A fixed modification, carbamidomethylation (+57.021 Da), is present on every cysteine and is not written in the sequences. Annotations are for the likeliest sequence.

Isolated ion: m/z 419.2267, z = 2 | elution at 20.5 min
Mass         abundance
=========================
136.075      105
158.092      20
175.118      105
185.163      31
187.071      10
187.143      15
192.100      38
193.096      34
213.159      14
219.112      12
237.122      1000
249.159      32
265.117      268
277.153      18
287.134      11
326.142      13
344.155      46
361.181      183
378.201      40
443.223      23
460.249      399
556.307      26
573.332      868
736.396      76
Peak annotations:
- 237.12: a2
- 573.33: y5
- 460.25: y4
- 265.12: b2
- 361.18: y3
- 136.08: imm Y
- 175.12: y1
- 736.40: y6
- 344.16: y3-NH3
- 378.20: b3
- 249.16: int YL-CO
- 185.16: int LV-CO
- 556.31: y5-NH3
- 443.22: y4-NH3
- 158.09: y1-NH3
- 277.15: int YL
- 213.16: int LV
- 287.13: y2-NH3
- 187.07: int GE
Candidate peptides: {"TYLVGER": "confident, 99%"}
Formula: C37H60N10O12 | Calculated monoisotopic mass: 836.4392 Da | Precursor error: -0.4 ppm | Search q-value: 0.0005 | Source protein: Probable elongation factor 1-gamma (eef-1G, P54412) | Location: 128-134 | Precursor neutral mass: 836.439 Da

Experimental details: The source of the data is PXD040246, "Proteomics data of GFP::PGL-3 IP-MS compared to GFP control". Organism(s): Caenorhabditis elegans. Conditions of this sample: material: embryos; treatment: heat stress (26 °C); extract: GFP-Trap immunoprecipitation. Cleavage enzyme: trypsin. Spectra were acquired by HCD fragmentation; the instrument was Orbitrap Exploris 480.